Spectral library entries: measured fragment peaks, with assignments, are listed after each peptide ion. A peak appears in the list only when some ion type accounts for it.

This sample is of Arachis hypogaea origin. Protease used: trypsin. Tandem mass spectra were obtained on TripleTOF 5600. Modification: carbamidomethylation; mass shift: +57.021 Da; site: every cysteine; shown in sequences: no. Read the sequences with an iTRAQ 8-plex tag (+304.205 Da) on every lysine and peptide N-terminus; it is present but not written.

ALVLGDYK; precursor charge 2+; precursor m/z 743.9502
136.074 <52> <Imm-Y>; 305.214 <44> <tag ion>; 376.244 <81> <b(1)>;
451.316 <97> <y(1)>; 489.337 <100> <b(2)>; 588.399 <62> <b(3)>;
614.382 <32> <y(2)>; 701.486 <42> <b(4)>; 786.442 <49> <y(4)>;
873.537 <29> <b(6)>; 899.510 <35> <y(5)>; 1111.650 <51> <y(7)>
Chance of being right: 99%

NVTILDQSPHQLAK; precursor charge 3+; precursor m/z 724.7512
110.072 <54> <Imm-H>; 207.123 <29> <int PH-28>; 235.119 <74> <int PH>;
363.177 <21> <int PHQ>; 419.256 <70> <b(1)>; 451.320 <71> <y(1)>;
499.312 <20> <y(6)^2>; 518.319 <46> <b(2)>; 522.354 <100> <y(2)>;
601.371 <21> <b(3)-18>; 619.380 <33> <b(3)>; 635.439 <39> <y(3)>;
732.468 <35> <b(4)>; 746.469 <26> <y(4)-17>; 845.545 <33> <b(5)>;
960.554 <41> <b(6)>; 1175.655 <39> <b(8)>
Chance of being right: 99%

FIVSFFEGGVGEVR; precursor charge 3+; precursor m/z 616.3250
274.190 <46> <y(2)>; 305.212 <26> <tag ion>; 452.278 <100> <b(1)>;
460.260 <49> <y(4)>; 565.367 <46> <b(2)>; 664.432 <32> <b(3)>;
673.366 <69> <y(7)>; 733.441 <27> <b(4)-18>; 751.453 <49> <b(4)>;
802.408 <34> <y(8)>; 949.465 <28> <y(9)>
Chance of being right: 99%

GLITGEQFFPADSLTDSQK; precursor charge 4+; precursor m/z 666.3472
305.214 <38> <tag ion>; 362.230 <85> <b(1)>; 371.156 <24> <int PADS>;
447.325 <40> <a(2)>; 451.310 <100> <y(1)>; 475.316 <93> <b(2)>;
579.382 <21> <y(2)>; 588.408 <60> <b(3)>; 781.426 <19> <y(4)>;
875.500 <38> <b(6)>; 882.487 <20> <y(5)>; 1003.591 <34> <b(7)>;
1297.702 <24> <b(9)>
Chance of being right: 99%

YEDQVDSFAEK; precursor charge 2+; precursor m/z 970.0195
440.280 <28> <a(1)>; 451.320 <94> <y(1)>; 468.282 <52> <b(1)>;
580.354 <26> <y(2)>; 597.328 <33> <b(2)>; 712.343 <100> <b(3)>;
798.452 <26> <y(4)>; 840.390 <24> <b(4)>; 885.503 <82> <y(5)>;
961.012 <30> <precursor-18^2>; 961.499 <30> <precursor-17^2>; 1000.531 <24> <y(6)>;
1054.493 <67> <b(6)>; 1099.596 <28> <y(7)>; 1342.683 <30> <y(9)>;
1471.720 <37> <y(10)>
Chance of being right: 99%

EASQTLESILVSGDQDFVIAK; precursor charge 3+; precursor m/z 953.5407
434.252 <43> <b(1)>; 451.314 <100> <y(1)>; 505.286 <25> <b(2)>;
522.352 <49> <y(2)>; 592.318 <17> <b(3)>; 635.445 <25> <y(3)>;
720.380 <23> <b(4)>; 734.507 <19> <y(4)>; 821.416 <51> <b(5)>;
881.571 <21> <y(5)>; 916.498 <16> <b(6)-18>; 934.513 <17> <b(6)>;
1046.518 <26> <b(7)-17>; 1063.544 <23> <b(7)>; 1132.576 <25> <b(8)-18>;
1150.580 <27> <b(8)>; 1245.643 <16> <b(9)-18>; 1263.647 <26> <b(9)>;
1383.723 <20> <y(10)>
Chance of being right: 99%